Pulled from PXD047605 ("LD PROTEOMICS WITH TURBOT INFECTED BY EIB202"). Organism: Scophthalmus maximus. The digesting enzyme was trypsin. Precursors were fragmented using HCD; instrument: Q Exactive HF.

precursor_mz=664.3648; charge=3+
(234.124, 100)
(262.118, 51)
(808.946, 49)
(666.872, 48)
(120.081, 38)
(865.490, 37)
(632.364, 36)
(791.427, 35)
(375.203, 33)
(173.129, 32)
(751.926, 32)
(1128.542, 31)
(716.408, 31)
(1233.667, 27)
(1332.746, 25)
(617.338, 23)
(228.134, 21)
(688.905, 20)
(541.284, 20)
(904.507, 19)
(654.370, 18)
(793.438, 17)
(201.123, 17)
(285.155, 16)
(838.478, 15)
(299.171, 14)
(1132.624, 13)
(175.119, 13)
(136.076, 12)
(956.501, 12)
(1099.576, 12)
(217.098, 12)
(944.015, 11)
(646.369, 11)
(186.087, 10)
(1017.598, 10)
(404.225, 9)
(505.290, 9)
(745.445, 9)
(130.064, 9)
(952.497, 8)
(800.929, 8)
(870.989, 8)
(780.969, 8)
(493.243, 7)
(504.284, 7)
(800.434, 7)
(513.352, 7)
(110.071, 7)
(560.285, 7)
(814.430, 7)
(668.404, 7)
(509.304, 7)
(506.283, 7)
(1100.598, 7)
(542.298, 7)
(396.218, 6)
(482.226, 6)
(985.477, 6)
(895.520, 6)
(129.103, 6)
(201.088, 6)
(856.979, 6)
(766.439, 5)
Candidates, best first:
1. NFLNAVVTDIIHLHTQR (near certain)
Formula: C89H143N27O25
Theoretical neutral mass: 1990.0748 Da
Mass error: -1.1 ppm
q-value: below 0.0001
Measured neutral mass: 1990.073 Da
Residues the ladder does not order: N1-F2, T15-Q16
Peak assignments: 234.124 -> a2, 262.118 -> b2, 808.946 -> y14++, 666.872 -> y11++, 120.081 -> imm(F), 865.490 -> y15++, 791.427 -> y6, 375.203 -> b3, 173.129 -> VT-CO internal, 751.926 -> y13++, 716.408 -> y12++, 1233.667 -> y10, 1332.746 -> y11, 617.338 -> y10++, 228.134 -> LN internal, 541.284 -> y4, 904.507 -> y7, 654.370 -> y5, 201.123 -> VT internal, 285.155 -> NAV internal, 299.171 -> LNA internal, 1132.624 -> y9, 175.119 -> y1, 186.087 -> NA internal, 1017.598 -> y8, 404.225 -> y3, 800.929 -> y14-NH3++ 13C, 800.434 -> y14-NH3++, 110.071 -> imm(H), 560.285 -> b5, 509.304 -> y8++, 396.218 -> y6++, 856.979 -> y15-NH3++